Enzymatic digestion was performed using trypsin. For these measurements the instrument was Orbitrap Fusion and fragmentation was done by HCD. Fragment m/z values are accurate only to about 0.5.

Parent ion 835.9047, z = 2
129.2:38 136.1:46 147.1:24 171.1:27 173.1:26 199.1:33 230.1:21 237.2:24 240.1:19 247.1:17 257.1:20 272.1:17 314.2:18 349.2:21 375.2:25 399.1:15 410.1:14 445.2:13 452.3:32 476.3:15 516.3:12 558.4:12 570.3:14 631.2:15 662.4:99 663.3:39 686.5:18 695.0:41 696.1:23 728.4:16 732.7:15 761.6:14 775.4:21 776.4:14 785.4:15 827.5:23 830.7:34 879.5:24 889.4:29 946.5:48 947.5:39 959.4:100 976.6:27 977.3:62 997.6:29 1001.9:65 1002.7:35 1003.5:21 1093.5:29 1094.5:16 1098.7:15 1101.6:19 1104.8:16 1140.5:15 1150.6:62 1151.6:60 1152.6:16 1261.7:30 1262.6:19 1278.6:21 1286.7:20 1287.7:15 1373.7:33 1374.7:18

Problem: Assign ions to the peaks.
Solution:
y(1)-H2O: 129.2
y(1): 147.1
a(2): 237.2
b(2)-H2O: 247.1
y(3): 349.2
b(3)-H2O: 375.2
y(8)++: 445.2
y(4): 452.3
y(6): 662.4
y(6) M+1: 663.3
y(7): 775.4
b(8)-NH3: 879.5
y(8): 889.4
y(9): 946.5
y(10): 1093.5
y(10) M+1: 1094.5
y(11): 1150.6
y(12)-NH3: 1261.7
y(12)-NH3 M+1: 1262.6
y(12): 1278.6

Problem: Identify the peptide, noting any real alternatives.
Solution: YTQQGFGNLPICMAK
Assignment confidence: 99%
Close rivals: none in contention

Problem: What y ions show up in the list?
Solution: y1, y3, y4, y6, y7, y8, y9, y10, y11 and y12.